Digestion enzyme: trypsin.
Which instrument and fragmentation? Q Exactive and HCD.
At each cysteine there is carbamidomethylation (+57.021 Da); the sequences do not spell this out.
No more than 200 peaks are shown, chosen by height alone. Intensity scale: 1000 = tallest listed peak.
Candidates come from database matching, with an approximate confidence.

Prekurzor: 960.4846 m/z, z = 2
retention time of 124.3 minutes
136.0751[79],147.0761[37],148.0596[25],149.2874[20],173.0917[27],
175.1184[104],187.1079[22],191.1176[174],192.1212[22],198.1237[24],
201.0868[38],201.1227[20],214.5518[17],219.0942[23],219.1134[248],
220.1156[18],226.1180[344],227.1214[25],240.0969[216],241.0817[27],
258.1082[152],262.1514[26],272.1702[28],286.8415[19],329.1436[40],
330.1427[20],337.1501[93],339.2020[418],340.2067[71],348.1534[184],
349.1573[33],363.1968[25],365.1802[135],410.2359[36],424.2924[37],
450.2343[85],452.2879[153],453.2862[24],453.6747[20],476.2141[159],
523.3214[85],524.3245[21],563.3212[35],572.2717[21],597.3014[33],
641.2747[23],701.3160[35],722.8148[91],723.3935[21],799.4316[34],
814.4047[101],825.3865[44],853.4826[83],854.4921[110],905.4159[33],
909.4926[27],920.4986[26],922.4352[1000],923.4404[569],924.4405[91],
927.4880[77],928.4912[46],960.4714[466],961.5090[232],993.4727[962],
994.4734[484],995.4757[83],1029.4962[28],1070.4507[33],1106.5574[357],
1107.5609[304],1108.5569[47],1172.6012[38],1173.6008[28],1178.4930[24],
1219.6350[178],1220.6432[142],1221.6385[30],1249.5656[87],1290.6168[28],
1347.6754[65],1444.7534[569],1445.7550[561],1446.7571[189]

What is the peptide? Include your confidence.
* FAEQPQLIAPGGNAYTSR: very high

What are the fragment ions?
y1: 175.1184
y2: 262.1514
y3: 363.1968
y5: 597.3014
y8: 825.3865
y9: 922.4352
y10: 993.4727
y11: 1106.5574
y12: 1219.6350
y13: 1347.6754
y14: 1444.7534
b2: 219.1134
b3: 348.1534
b4: 476.2141
b6: 701.3160
b7: 814.4047
b8: 927.4880
y9-NH3: 905.4159
b3-H2O: 330.1427
b8-H2O: 909.4926
a2: 191.1176
internal AE-CO: 173.0917
internal QP-CO: 198.1237
internal AE: 201.0868
internal QP: 226.1180
internal EQ-H2O: 240.0969
internal EQ: 258.1082
internal AEQ: 329.1436
internal PQL: 339.2020
internal PQLI: 452.2879
internal PQLIA: 523.3214
Imm-Y: 136.0751
a2 M+1: 192.1212
b2 M+1: 220.1156
internal QP M+1: 227.1214
internal PQL M+1: 340.2067
b3 M+1: 349.1573
internal PQLIA M+1: 524.3245
y9 M+1: 923.4404
y9 M+2: 924.4405
b8 M+1: 928.4912
y10 M+1: 994.4734
y10 M+2: 995.4757
y11 M+1: 1107.5609
y11 M+2: 1108.5569
y12 M+1: 1220.6432
y12 M+2: 1221.6385
y14 M+1: 1445.7550
y14 M+2: 1446.7571

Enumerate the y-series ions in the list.
y1, y2, y3, y5, y8, y9, y10, y11, y12, y13 and y14.

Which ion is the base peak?
Ion: y9. m/z: 922.4352. Corresponds to the last 9 residues (PGGNAYTSR), charge 1+.